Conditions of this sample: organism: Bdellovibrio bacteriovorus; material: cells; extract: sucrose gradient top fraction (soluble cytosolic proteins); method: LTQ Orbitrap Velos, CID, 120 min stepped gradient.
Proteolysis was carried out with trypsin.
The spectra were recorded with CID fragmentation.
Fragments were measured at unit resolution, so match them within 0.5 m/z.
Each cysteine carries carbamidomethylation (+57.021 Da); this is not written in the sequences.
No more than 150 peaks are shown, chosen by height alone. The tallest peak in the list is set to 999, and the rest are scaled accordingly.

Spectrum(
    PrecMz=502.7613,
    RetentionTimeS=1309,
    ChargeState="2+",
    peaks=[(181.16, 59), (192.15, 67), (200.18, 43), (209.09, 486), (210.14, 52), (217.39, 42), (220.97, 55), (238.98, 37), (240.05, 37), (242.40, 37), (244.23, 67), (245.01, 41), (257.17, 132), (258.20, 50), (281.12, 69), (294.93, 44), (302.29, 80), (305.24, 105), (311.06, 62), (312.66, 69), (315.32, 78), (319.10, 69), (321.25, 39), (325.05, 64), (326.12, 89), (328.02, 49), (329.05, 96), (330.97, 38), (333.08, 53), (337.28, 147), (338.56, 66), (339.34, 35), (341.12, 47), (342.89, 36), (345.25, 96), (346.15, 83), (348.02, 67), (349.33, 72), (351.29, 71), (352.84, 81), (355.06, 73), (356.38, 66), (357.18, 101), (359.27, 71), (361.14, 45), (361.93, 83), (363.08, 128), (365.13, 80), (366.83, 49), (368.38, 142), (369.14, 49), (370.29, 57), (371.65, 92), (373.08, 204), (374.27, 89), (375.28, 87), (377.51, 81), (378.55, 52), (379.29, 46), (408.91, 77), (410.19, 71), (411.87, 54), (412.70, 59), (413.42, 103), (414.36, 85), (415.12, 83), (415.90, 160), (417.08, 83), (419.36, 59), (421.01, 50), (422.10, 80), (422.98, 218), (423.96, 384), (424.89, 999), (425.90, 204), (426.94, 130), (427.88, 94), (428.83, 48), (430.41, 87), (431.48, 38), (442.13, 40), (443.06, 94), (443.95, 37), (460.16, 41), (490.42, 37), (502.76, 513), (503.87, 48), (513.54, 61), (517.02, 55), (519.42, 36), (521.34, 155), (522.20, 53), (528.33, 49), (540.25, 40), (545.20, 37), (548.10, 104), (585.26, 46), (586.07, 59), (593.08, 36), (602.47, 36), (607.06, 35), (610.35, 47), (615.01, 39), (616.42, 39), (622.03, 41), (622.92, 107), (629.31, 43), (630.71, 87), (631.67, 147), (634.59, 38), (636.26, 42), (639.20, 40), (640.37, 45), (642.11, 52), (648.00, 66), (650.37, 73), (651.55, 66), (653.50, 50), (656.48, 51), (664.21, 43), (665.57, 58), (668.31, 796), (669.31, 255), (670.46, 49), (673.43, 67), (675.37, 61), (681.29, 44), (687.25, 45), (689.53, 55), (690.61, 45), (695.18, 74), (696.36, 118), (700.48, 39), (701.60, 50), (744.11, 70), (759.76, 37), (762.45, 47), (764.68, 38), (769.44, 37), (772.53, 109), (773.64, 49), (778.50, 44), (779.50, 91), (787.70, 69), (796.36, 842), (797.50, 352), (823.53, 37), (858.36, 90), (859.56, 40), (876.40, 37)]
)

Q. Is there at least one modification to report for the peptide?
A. Modifications to report: none.

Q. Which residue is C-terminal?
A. K (lysine).

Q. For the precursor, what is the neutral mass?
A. With 1.00728 as the proton mass, (m/z − 1.00728) × 2 = 1003.508 Da.

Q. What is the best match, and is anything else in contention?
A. AHKFSESAK, 0.98

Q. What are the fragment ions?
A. a2 181.16 | b2 209.09 | y3 305.24 | b3 337.28 | y5 521.34 | y5 M+1 522.20 | y6 668.31 | y6 M+1 669.31 | y7 796.36 | y7 M+1 797.50 | b8 858.36 | b8 M+1 859.56

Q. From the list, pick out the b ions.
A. b2, b3 and b8.

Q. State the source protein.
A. Large ribosomal subunit protein uL15 (rplO, Q6MJ31, Bdellovibrio bacteriovorus), residues 123 to 131.

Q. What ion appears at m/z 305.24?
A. The ion observed at m/z 305.24 is y3. It represents the last 3 residues (SAK), charge 1+.